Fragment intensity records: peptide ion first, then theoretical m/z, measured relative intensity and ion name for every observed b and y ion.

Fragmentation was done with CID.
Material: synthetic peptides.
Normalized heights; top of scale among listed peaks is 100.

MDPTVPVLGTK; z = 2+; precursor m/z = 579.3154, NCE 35
247.075 4 b2
248.160 1 y2
259.171 1 y5^2+
305.182 1 y3
344.127 1 b3
357.231 1 y7^2+
418.266 1 y4
445.175 1 b4
456.282 100 y9^2+
513.795 6 y10^2+
517.334 1 y5
544.244 7 b5
614.387 11 y6
641.296 1 b6
713.456 2 y7
740.365 1 b7
814.503 1 y8
853.449 1 b8
910.470 1 b9
911.556 12 y9
1011.518 1 b10
1026.583 2 y10

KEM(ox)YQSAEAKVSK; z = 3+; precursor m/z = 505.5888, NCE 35
147.113 1 y1
167.110 1 y3^2+
203.094 1 b3^2+
231.158 1 y4^2+
234.145 7 y2
258.145 3 b2
266.676 24 y5^2+
284.625 1 b4^2+
331.198 6 y6^2+
333.213 16 y3
348.655 12 b5^2+
366.716 17 y7^2+
392.171 20 b6^2+
405.180 15 b3
410.232 28 y8^2+
427.689 1 b7^2+
461.308 15 y4
474.261 8 y9^2+
527.729 1 b9^2+
532.345 50 y5
555.793 4 y10^2+
568.244 22 b4
591.777 1 b10^2+
629.311 14 y11^2+
641.311 13 b11^2+
661.388 100 y6
684.827 54 b12^2+
693.832 88 y12^2+
696.302 19 b5
732.425 29 y7
783.334 24 b6
819.457 38 y8
854.371 11 b7
947.516 1 y9
983.414 9 b8
1054.451 7 b9
1110.579 1 y10
1182.546 1 b10

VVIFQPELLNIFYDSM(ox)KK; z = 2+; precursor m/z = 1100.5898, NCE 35
312.228 1 b3
422.243 1 y3
459.297 4 b4
509.275 6 y4
581.284 1 y9^2+
587.355 7 b5
624.302 4 y5
637.826 1 y10^2+
684.408 1 b6
694.368 1 y11^2+
787.365 7 y6
807.416 17 y13^2+
813.451 2 b7
871.445 5 y14^2+
926.535 4 b8
934.434 15 y7
944.979 25 y15^2+
1001.521 19 y16^2+
1027.537 1 b17^2+
1039.619 6 b9
1047.518 8 y8
1051.056 3 y17^2+
1153.662 3 b10
1161.561 15 y9
1266.746 8 b11
1274.645 10 y10
1387.729 6 y11
1413.814 3 b12
1516.772 3 y12
1576.877 2 b13
1613.824 100 y13
1691.904 3 b14
1741.883 6 y14
1778.936 1 b15
1888.951 4 y15
1925.972 1 b16

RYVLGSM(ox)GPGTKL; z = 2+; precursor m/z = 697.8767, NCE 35
260.197 53 y2
286.674 8 y6^2+
320.172 1 b2
360.191 7 y7^2+
361.245 4 y3
412.210 4 b7^2+
418.266 4 y4
419.240 19 b3
432.218 1 y9^2+
489.247 12 b9^2+
515.319 33 y5
517.758 4 b10^2+
532.324 45 b4
538.294 15 y11^2+
568.282 27 b11^2+
572.340 24 y6
589.346 32 b5
619.826 9 y12^2+
632.329 100 b12^2+
676.378 60 b6
719.376 9 y7
806.408 8 y8
823.413 35 b7
863.429 17 y9
880.435 33 b8
976.513 21 y10
977.487 5 b9
1034.509 12 b10
1075.582 1 y11
1135.556 60 b11
1238.645 3 y12
1263.651 5 b12

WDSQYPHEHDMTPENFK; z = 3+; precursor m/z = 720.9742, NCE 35
269.137 1 y4^2+
294.181 1 y2
302.114 7 b2
317.663 1 y5^2+
368.187 1 y6^2+
389.146 3 b3
408.224 3 y3
457.693 1 b7^2+
491.221 1 y8^2+
517.204 2 b4
522.214 1 b8^2+
537.267 1 y4
559.750 4 y9^2+
590.744 3 b9^2+
624.272 5 y10^2+
634.320 23 y5
648.257 8 b10^2+
680.267 8 b5
692.801 7 y11^2+
735.367 10 y6
741.328 67 y12^2+
764.302 8 b12^2+
777.320 2 b6
812.828 1 b13^2+
822.859 33 y13^2+
866.408 11 y7
886.888 9 y14^2+
914.379 2 b7
930.404 100 y15^2+
934.371 2 b15^2+
981.435 10 y8
987.918 32 y16^2+
1007.905 6 b16^2+
1043.422 1 b8
1118.494 2 y9
1180.481 1 b9
1247.536 1 y10
1295.508 1 b10
1384.595 1 y11
1426.548 1 b11
1481.648 1 y12
1527.596 1 b12
1644.711 1 y13